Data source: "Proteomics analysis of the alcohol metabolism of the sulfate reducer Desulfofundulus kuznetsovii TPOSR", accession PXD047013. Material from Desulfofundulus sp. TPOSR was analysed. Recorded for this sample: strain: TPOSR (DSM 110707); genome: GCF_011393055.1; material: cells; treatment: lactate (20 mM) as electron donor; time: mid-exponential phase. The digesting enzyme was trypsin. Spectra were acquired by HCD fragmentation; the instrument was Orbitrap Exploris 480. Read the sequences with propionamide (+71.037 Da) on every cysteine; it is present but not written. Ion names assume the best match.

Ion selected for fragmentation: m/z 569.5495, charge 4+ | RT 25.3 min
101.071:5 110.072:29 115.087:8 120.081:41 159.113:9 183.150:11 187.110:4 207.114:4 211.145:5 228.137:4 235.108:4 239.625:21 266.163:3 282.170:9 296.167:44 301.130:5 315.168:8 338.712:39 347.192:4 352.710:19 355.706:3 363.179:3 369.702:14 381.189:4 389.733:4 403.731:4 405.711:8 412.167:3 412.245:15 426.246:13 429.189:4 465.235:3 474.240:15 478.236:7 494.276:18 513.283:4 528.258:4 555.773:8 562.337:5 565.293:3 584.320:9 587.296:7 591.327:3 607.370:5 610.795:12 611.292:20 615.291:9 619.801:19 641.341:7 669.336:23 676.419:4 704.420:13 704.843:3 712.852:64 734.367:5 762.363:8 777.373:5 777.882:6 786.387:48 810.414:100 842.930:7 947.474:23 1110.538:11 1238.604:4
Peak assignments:
* 426.246 = y4
* 513.283 = y5
* 584.320 = y6
* 810.414 = y8
* 405.711 = y8++
* 947.474 = y9
* 474.240 = y9++
* 1110.538 = y10
* 555.773 = y10++
* 1238.604 = y11
* 619.801 = y11++
* 669.336 = y12++
* 712.852 = y13++
* 786.387 = y14++
* 842.930 = y15++
* 266.163 = b2
* 381.189 = b3
* 494.276 = b4
* 591.327 = b5
* 296.167 = b5++
* 352.710 = b6++
* 465.235 = y9-H2O++
* 610.795 = y11-H2O++
* 611.292 = y11-NH3++
* 363.179 = b3-H2O
* 565.293 = precursor-NH3++++
* 159.113 = SV-CO internal
* 183.150 = LP-CO internal
* 187.110 = SV internal
* 207.114 = FS-CO internal
* 211.145 = LP internal
* 228.137 = VQ internal
* 235.108 = FS internal
* 301.130 = YH internal
* 315.168 = SVQ internal
* 429.189 = QYH internal
* 528.258 = VQYH internal
* 101.071 = Q immonium
* 110.072 = H immonium
* 120.081 = F immonium
ID: HKDLPLFSVQYHPEASPGPR, probability 99%
Molecular formula: C104H155N29O29
Theoretical neutral mass: 2274.1546 Da
Error: +6.3 ppm
Intensity explained: 75%
Backbone bonds with an ion: 14 of 19
Source protein: Carbamoyl phosphate synthase small chain (carA, A0A1M6BSX3)
Residues the ladder does not order: H1-K2, P13-E14, P17-R20